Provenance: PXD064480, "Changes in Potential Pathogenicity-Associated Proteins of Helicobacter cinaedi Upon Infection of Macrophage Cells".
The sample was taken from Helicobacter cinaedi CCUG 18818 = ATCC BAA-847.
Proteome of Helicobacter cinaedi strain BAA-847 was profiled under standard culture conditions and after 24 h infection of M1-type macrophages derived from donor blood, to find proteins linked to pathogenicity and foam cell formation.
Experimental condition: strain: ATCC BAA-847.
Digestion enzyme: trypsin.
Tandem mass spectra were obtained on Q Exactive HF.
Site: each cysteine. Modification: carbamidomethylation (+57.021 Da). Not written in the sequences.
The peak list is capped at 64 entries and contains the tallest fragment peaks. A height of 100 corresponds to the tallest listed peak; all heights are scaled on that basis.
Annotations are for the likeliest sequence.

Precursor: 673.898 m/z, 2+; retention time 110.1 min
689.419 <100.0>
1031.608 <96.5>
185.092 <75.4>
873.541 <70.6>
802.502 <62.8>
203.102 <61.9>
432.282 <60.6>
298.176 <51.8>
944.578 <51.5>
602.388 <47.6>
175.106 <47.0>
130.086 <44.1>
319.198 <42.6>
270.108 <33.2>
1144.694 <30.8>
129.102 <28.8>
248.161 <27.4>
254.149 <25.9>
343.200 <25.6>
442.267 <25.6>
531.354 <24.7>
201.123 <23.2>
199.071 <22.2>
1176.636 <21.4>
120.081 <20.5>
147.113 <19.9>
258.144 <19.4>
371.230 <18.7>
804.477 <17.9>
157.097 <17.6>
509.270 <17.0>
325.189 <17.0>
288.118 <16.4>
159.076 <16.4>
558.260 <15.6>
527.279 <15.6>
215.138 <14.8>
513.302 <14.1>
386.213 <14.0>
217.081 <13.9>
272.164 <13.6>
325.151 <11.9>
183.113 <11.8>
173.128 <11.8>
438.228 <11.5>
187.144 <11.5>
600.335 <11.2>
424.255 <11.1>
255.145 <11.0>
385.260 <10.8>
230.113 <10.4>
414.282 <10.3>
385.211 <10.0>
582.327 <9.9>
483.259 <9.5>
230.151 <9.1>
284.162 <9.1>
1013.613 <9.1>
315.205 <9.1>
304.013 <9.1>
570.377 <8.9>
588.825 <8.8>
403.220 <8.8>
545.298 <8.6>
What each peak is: 689.419: y7; 1031.608: y11; 185.092: b2-H2O; 873.541: y9; 802.502: y8; 203.102: b2; 432.282: y4; 298.176: b3-H2O; 944.578: y10; 602.388: y6; 175.106: a2; 130.086: y1-NH3; 319.198: y3; 1144.694: y12; 129.102: y1-H2O; 248.161: y2; 343.200: int(LSAA); 531.354: y5; 201.123: int(LS); 147.113: y1; 258.144: int(SAV); 371.230: int(ISAV); 159.076: int(SA); 527.279: b6-H2O; 215.138: int(TL); 183.113: int(LS-H2O); 173.128: int(LS-CO); 187.144: int(TL-CO); 230.113: int(SAA); 385.211: b4-H2O; 230.151: y2-H2O; 403.220: b4; 545.298: b6
Peptide matches:
* TTLSAAISAVLATK (prob. 99%)
Molecular formula: C59H107N15O20; Protein's organism: Helicobacter cinaedi; Residues the ladder does not order: none